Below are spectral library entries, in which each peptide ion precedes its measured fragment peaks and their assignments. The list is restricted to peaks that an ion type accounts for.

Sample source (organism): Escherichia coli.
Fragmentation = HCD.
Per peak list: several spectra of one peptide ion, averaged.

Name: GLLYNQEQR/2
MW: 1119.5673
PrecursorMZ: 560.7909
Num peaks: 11
84.045 13 imm. E-H2O
86.097 100 imm. L/I
101.071 9 imm. Q
136.076 29 imm. Y
143.118 30 a2
171.113 22 b2
175.119 23 y1
284.196 9 b3
303.177 9 y2
674.320 28 y5
837.385 23 y6
Certainty: 99%

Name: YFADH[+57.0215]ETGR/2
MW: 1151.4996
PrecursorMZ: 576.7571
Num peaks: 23
84.045 6 imm. E-H2O
102.055 4 imm. E
110.072 33 imm. H
112.087 10 imm. R-NH3
120.081 39 imm. F
136.076 100 imm. Y
158.092 3 y1-NH3
175.119 42 y1
232.140 7 y2
283.144 82 a2
311.139 27 b2
328.659 31 y5^2
333.187 21 y3
386.172 17 y6^2
421.690 44 y7^2
462.232 25 y4
495.224 48 y8^2
567.753 12 prec-H2O^2
568.242 11 prec-NH3^2
656.311 44 y5
771.339 23 y6
842.374 60 y7
989.442 13 y8
Certainty: 98%

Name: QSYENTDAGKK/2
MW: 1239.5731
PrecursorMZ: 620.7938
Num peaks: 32
101.071 10 a1
102.056 8 imm. E
129.103 48 y1-H2O
130.087 11 y1-NH3
136.076 100 imm. Y
147.113 21 y1
186.124 14 int. GK
188.104 13 a2
198.088 22 b2-H2O
199.072 7 b2-NH3
216.098 14 b2
275.209 5 y2
293.114 10 int. YE
332.230 11 y3
361.152 12 b3-H2O
362.136 9 b3-NH3
403.267 39 y4
422.715 6 y8-H2O^2
513.252 5 y9^2
518.295 10 y5
611.790 47 prec-H2O^2
716.360 12 y7-NH3
733.383 30 y7
820.314 14 b7-H2O
844.419 12 y8-H2O
845.398 9 y8-NH3
862.429 25 y8
891.353 6 b8-H2O
948.375 9 b9-H2O
1025.494 29 y9
1076.463 7 b10-H2O
1112.525 8 y10
Certainty: 99%